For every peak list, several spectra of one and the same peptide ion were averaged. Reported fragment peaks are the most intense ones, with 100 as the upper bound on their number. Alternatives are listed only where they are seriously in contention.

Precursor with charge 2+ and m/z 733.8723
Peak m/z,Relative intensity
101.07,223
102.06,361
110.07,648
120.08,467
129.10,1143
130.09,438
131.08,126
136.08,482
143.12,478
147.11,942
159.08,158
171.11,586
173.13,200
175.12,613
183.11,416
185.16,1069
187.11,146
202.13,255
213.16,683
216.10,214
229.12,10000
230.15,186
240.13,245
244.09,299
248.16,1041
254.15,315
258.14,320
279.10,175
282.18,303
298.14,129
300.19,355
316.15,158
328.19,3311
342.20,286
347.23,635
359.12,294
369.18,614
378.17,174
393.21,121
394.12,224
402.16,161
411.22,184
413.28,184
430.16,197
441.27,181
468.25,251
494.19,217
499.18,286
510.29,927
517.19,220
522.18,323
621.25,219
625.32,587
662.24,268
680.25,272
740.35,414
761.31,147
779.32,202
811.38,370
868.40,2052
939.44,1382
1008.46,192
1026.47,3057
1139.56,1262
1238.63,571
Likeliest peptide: VEVLSAGADDYVTK
Assignment confidence: secure
Modified residues: none
Theoretical neutral mass: 1465.7300 Da
Cleavages seen: 12 of 13
Stretches of unproven order: V1-E2
Interpreted peaks:
- 102.06: immonium E
- 129.10: y1-H2O+
- 130.09: y1-NH3+
- 131.08: internal SA-CO
- 136.08: immonium Y
- 147.11: y1+
- 159.08: internal SA
- 185.16: internal VL-CO
- 213.16: internal VL
- 216.10: internal SAG
- 229.12: b2+
- 230.15: y2-H2O+
- 244.09: internal GAD
- 248.16: y2+
- 279.10: internal DY
- 300.19: a3+
- 328.19: b3+
- 342.20: internal EVL
- 347.23: y3+
- 359.12: internal GADD
- 378.17: internal DYV
- 394.12: internal DDY
- 413.28: a4+
- 441.27: b4+
- 510.29: y4+
- 625.32: y5+
- 740.35: y6+
- 811.38: y7+
- 868.40: y8+
- 939.44: y9+
- 1008.46: y10-H2O+
- 1026.47: y10+
- 1139.56: y11+
- 1238.63: y12+

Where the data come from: This one is from Escherichia coli. Spectra were acquired by HCD fragmentation.